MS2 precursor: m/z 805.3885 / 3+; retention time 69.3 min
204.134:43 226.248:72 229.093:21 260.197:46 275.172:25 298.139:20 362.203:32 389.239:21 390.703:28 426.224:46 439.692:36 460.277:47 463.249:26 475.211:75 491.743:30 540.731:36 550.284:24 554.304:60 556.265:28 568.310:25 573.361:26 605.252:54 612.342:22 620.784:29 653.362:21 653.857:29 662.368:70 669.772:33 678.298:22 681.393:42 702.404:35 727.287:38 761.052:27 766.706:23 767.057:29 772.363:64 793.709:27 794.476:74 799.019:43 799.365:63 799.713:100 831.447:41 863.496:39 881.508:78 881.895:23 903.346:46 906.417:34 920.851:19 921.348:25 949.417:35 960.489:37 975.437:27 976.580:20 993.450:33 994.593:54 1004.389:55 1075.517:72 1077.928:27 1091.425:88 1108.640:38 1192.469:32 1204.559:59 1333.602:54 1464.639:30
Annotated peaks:
204.13 → y2
275.17 → y3
362.20 → y4
463.25 → y5
550.28 → y6
568.31 → b5
653.36 → b12-H2O++
653.86 → b12-NH3++
662.37 → b12++
681.39 → b6
794.48 → b7
799.71 → p-NH3+++
863.50 → b8-H2O
881.51 → b8
903.35 → y9
906.42 → y10-H3PO4
976.58 → b9-H2O
993.45 → y11-H3PO4
994.59 → b9
1004.39 → y10
1091.43 → y11
1108.64 → b10
1192.47 → y12
Proposed sequence: KPQDVLLSINNTSTS[Phospho]DASTSAGK, 0.80; or KPQDVLLSINNTSTSDAS[Phospho]TSAGK, 0.20
These differ only in where the modification sits.

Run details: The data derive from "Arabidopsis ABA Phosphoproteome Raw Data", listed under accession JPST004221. Source organism: Arabidopsis thaliana. Proteolysis was carried out with trypsin. Setup: Q Exactive, HCD.